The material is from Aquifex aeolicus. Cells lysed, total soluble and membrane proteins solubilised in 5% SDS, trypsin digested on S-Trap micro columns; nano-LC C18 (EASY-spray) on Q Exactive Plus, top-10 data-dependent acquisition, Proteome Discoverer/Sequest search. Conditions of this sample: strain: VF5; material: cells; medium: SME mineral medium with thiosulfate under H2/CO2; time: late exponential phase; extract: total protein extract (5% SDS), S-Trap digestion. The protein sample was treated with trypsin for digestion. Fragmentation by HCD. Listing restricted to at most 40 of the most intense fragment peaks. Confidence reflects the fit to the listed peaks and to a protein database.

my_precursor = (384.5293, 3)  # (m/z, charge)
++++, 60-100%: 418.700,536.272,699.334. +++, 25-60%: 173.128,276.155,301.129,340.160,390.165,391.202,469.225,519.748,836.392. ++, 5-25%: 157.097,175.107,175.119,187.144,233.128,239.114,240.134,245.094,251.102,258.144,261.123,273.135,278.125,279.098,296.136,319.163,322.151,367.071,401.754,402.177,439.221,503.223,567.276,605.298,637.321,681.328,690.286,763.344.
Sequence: ITTHYPYEK (confidence 99%)
Modified residues: none; Error: +0.2 ppm; Matched intensity: 69%; Bonds covered: 7 of 8; Observed mass: 1150.566 Da
Peak assignments: y4 (536.272); y6²⁺ (418.700); y5 (699.334); internal-TTH (340.160); y7²⁺ (469.225); y2 (276.155); y6 (836.392); internal-HY (301.129); y8²⁺ (519.748); internal-PYE (390.165); y2-H2O (258.144); internal-TH (239.114); internal-TTH-H2O (322.151); internal-TTHY (503.223); internal-HY-CO (273.135); internal-THY (402.177); a2 (187.144); y3 (439.221); internal-YP (261.123); internal-YP-CO (233.128); y5-H2O (681.328)